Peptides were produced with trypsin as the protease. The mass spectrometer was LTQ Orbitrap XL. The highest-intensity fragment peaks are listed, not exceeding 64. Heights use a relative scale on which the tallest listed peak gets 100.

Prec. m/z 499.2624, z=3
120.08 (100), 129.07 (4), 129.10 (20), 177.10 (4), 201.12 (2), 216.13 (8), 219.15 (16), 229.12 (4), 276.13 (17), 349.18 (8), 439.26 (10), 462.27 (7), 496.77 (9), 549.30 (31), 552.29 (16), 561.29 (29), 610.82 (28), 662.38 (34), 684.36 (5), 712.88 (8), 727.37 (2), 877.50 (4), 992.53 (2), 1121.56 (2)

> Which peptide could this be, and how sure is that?
AGFVEDSKLSLSSR
P(correct): 99%
Other possibilities: none

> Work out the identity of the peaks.
120.08 [imm F] | 129.07 [b2] | 201.12 [internal LS] | 216.13 [internal SK] | 229.12 [internal VE] | 276.13 [b3] | 349.18 [y3] | 439.26 [y8++] | 462.27 [y4] | 496.77 [y9++] | 549.30 [y5] | 552.29 [y10-H2O++] | 561.29 [y10++] | 610.82 [y11++] | 662.38 [y6] | 684.36 [y12++] | 712.88 [y13++] | 877.50 [y8] | 992.53 [y9]